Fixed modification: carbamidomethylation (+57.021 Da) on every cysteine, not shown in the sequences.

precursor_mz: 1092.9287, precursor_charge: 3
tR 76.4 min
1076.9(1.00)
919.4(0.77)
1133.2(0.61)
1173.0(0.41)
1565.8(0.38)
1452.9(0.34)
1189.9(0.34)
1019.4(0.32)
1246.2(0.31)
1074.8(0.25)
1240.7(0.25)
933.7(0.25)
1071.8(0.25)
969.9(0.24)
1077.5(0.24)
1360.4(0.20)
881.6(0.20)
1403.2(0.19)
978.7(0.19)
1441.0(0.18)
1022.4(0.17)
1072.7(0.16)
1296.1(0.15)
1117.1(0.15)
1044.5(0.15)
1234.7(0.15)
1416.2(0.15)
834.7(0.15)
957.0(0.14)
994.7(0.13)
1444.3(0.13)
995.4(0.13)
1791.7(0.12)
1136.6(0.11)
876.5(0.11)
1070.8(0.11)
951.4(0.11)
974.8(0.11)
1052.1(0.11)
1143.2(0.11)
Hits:
  SENVQDLLLLDVTPLSLGIETAGGVM[+15.9949]TVLIK + a sodium ion in place of a proton (+21.982 Da) (site open) | low, 40%
  other | low, 60%
Neutral mass: 3275.764 Da
Peak assignments: 876.5 -> y8; 881.6 -> b8-H2O; 919.4 -> y18++; 933.7 -> y9; 969.9 -> y19++; 994.7 -> b9-H2O; 1019.4 -> y20++; 1076.9 -> y21++; 1133.2 -> y22++; 1173.0 -> b22++; 1189.9 -> y23++; 1240.7 -> b11; 1246.2 -> y24++; 1360.4 -> y26++; 1403.2 -> b27++; 1441.0 -> b13; 1452.9 -> b28++; 1565.8 -> b30++

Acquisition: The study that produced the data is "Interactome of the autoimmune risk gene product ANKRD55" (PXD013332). Sampled organism(s): Homo sapiens. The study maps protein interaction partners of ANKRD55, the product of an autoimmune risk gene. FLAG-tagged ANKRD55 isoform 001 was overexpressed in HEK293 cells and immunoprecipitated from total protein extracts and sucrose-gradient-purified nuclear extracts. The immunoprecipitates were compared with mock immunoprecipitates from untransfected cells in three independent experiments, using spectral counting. Experimental condition: strain: HEK293; material: cells; genotype: untransfected (mock); extract: total protein extract, FLAG immunoprecipitate; method: nanoLC-MS/MS, LTQ Orbitrap XL, DDA CID. The proteins were cleaved with trypsin. Fragmented by CID. Expect fragment mass errors of up to 0.5 m/z.